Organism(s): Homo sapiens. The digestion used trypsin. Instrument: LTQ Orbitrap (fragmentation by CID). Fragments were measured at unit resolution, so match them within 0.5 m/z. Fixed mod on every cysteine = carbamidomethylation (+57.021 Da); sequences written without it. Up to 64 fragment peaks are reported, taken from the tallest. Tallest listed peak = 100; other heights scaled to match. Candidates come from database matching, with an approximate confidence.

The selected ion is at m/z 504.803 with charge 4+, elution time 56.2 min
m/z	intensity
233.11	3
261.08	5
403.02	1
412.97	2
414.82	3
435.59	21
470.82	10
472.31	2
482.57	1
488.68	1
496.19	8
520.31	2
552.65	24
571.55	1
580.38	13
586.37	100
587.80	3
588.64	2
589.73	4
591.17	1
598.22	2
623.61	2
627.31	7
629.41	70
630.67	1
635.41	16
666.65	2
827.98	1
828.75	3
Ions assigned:
mz,ion
412.97,y7^2
598.22,y10^2 +QIE
552.65,y14^3
586.37,y15^3 +T
635.41,y16^3 +F
261.08,b2 +IF
629.41,b16^3
587.80,b10-18^2
233.11,a2
580.38,y15-18^3 or y15-17^3
Rank 1: IFTPLLHQIELEKPKPI 0.99
Monoisotopic mass: 2015.1819 Da; Bond coverage: 6 of 16; From protein: Glucose-6-phosphate 1-dehydrogenase (G6PD, P11413); Organism: Homo sapiens; Neutral mass: 2015.183 Da; Order not fixed by the main ion series: P4-H7, Q8-E10, L11-P16